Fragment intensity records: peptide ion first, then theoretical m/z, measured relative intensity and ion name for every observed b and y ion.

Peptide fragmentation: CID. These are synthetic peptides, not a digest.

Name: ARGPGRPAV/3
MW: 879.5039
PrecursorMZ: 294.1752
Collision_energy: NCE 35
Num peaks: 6
118.086 4 y1
285.167 2 b3
286.176 4 y3
327.190 3 y7^2
382.220 100 b4
499.299 2 y5

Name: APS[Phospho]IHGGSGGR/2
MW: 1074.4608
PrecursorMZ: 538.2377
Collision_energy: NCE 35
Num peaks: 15
169.097 2 b2
289.162 2 y3
314.152 11 y7^2
336.096 3 b3
370.694 43 y8^2
376.194 3 y4
422.671 1 b9^2
433.215 5 y5
454.193 100 y9^2
502.719 16 y10^2
586.238 7 b5
627.296 25 y7
643.260 1 b6
740.380 24 y8
907.378 3 y9

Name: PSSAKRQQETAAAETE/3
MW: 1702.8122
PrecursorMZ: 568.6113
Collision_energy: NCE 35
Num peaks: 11
249.108 20 y2
378.151 1 y3
506.762 1 b9^2
520.225 40 y5
557.286 61 b10^2
592.805 5 b11^2
628.323 13 b12^2
663.842 27 b13^2
728.363 100 b14^2
760.371 2 y14^2
778.887 80 b15^2

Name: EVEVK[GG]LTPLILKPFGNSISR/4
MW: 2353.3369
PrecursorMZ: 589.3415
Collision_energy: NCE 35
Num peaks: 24
375.235 1 y3
411.243 3 y11^3
439.230 10 y8^2
448.938 12 y12^3
457.229 17 b4
481.289 100 y13^3
503.277 5 y9^2
514.972 10 y14^3
559.819 10 y10^2
562.322 2 b9^2
574.678 3 b14^3
576.310 2 y5
616.362 17 y11^2
618.864 2 b10^2
633.331 4 y6
660.710 1 b17^3
666.402 4 y17^3
672.904 6 y12^2
709.416 8 y18^3
721.430 66 y13^2
771.954 3 y14^2
812.451 1 b6
877.453 3 y8
913.499 6 b7

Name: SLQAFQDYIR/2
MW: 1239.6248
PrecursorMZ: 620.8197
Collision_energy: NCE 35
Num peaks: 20
175.119 2 y1
201.123 6 b2
288.203 5 y2
329.182 14 b3
400.219 21 b4
421.214 3 y6^2
451.266 8 y3
456.732 2 y7^2
520.762 100 y8^2
547.287 26 b5
566.293 22 y4
577.304 7 y9^2
675.346 7 b6
694.352 36 y5
790.373 4 b7
841.420 33 y6
912.457 49 y7
953.436 4 b8
1040.516 11 y8
1066.520 9 b9

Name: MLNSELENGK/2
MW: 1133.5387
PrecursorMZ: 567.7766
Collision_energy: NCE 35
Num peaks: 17
204.134 2 y2
245.132 20 b2
318.177 9 y3
359.175 10 b3
446.207 12 b4
447.220 16 y4
502.256 6 y9^2
560.304 28 y5
575.249 2 b5
688.333 7 b6
689.346 18 y6
776.378 30 y7
817.376 4 b7
890.421 100 y8
931.419 2 b8
988.440 1 b9
1003.505 8 y9

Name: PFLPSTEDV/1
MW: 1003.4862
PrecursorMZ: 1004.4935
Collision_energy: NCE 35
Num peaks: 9
358.213 1 b3
455.265 2 b4
463.203 2 y4
542.297 2 b5
643.345 6 b6
647.288 100 y6
760.372 27 y7
772.388 19 b7
887.415 35 b8

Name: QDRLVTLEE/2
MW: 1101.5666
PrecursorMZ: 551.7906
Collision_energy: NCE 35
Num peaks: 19
244.093 3 b2
277.103 20 y2
357.201 3 b6^2
390.187 12 y3
400.194 3 b3
413.743 15 b7^2
430.248 3 y7^2
478.264 100 b8^2
487.761 10 y8^2
491.235 53 y4
513.278 13 b4
590.303 6 y5
612.346 72 b5
703.387 18 y6
713.394 29 b6
826.478 74 b7
859.488 6 y7
955.521 34 b8
974.515 1 y8

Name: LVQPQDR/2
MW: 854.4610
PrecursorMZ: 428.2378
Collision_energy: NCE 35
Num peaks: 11
175.119 3 y1
213.160 32 b2
290.146 7 y2
322.162 46 y5^2
341.218 55 b3
371.696 4 y6^2
418.204 2 y3
515.257 100 y4
643.316 70 y5
681.357 1 b6
742.384 1 y6

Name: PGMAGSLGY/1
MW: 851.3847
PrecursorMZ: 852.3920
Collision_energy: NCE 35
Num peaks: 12
286.122 15 b3
352.187 5 y3
357.159 38 b4
414.181 54 b5
439.219 3 y4
496.240 13 y5
501.213 46 b6
567.277 31 y6
614.297 100 b7
671.318 62 b8
698.318 23 y7
755.339 10 y8

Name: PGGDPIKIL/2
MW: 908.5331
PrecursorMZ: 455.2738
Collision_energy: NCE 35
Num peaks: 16
155.081 3 b2
212.103 5 b3
245.186 24 y2
327.130 100 b4
333.184 3 b7^2
373.281 12 y3
389.727 86 b8^2
424.183 3 b5
486.365 1 y4
537.267 30 b6
583.418 73 y5
665.362 63 b7
698.445 1 y6
755.466 5 y7
778.446 8 b8
812.488 8 y8

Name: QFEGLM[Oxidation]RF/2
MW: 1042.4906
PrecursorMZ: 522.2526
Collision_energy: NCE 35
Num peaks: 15
166.086 13 y1
276.134 11 b2
322.187 48 y2
384.689 28 y6^2
405.177 13 b3
439.713 19 b7^2
458.223 7 y7^2
469.223 100 y3
575.282 4 b5
582.307 15 y4
639.328 78 y5
722.318 2 b6
768.371 35 y6
878.419 3 b7
915.439 2 y7